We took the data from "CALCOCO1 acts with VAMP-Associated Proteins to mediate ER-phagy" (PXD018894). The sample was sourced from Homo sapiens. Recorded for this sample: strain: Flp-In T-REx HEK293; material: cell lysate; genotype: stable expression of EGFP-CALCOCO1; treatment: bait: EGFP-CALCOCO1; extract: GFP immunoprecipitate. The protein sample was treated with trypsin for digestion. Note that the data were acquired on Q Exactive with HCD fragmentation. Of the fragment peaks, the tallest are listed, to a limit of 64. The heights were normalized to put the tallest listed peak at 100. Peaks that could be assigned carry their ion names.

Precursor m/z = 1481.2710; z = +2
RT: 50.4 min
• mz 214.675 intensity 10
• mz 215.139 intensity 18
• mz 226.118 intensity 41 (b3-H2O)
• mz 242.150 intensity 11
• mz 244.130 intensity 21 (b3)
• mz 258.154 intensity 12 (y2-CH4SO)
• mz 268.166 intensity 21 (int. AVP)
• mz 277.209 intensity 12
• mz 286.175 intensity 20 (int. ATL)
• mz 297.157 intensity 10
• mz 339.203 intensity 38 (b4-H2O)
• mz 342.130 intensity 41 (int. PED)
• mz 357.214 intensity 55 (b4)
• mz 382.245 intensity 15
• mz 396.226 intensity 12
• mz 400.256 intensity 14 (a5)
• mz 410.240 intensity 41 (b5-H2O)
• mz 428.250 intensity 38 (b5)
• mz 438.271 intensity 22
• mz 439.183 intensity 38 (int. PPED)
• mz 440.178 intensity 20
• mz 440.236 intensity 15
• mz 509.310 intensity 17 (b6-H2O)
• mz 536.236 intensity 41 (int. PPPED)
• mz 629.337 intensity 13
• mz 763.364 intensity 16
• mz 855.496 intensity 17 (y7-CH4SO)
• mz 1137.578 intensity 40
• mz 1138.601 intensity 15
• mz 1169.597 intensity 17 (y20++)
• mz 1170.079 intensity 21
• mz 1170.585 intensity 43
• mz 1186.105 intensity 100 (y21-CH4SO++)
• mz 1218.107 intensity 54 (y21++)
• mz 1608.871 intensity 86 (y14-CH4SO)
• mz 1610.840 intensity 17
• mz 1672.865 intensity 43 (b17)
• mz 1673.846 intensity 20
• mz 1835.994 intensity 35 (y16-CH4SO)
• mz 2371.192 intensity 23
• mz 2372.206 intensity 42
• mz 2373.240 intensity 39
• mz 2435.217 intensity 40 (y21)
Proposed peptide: AATLAVPPPEDVQPSAQQLELLELEM[+15.9949]R, 60%